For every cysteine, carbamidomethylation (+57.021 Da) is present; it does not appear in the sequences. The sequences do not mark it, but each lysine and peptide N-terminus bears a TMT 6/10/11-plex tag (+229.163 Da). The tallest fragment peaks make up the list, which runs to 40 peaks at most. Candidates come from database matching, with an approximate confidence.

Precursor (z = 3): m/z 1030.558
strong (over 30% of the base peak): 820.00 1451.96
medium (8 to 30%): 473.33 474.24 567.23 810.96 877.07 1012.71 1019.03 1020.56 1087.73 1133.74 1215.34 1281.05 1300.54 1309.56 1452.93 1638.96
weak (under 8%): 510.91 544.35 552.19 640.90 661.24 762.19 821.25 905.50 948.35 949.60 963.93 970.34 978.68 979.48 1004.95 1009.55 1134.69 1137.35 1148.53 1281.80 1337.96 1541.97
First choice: LIFSSTAAIFGNPPNDQPISESTPK
Conf.: 99%
Also possible: none in contention
Modified residues: only the fixed ones; Chemical formula: C134[13C]8H223N31[15N]2O43; Cleavages seen: 10 of 24; Protein match: UDP-glucose 4-epimerase (PAPYR_701, A0ABQ8UY48); Protein positions: 686-710; Species: Paratrimastix pyriformis; Measured neutral mass: 3088.652 Da; Order not shown by the fragments: L1-A7, P14-Q17, P18-E21, S22-T23, P24-K25
Matched peaks: 473.33 y2 | 474.24 y2 isotope | 544.35 y8++ | 810.96 y13-H2O++ | 820.00 y13++ | 877.07 y14++ | 905.50 y15++ | 949.60 b7 | 979.48 y16++ | 1020.56 b8 | 1087.73 y8 | 1133.74 b9 | 1134.69 b9 isotope | 1215.34 b21++ | 1281.05 b10 | 1300.54 b23-H2O++ | 1309.56 b23++ | 1337.96 b11 | 1451.96 b12 | 1452.93 b12 isotope | 1541.97 y12 | 1638.96 y13

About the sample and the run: Source species: Paratrimastix pyriformis. The sample: material: cells; tmt channels: differential centrifugation subcellular fractions (LOPIT). Proteins were proteolysed with trypsin. Instrument: Orbitrap Fusion, CID. Low-resolution MS/MS; allow 0.5 m/z on fragment masses.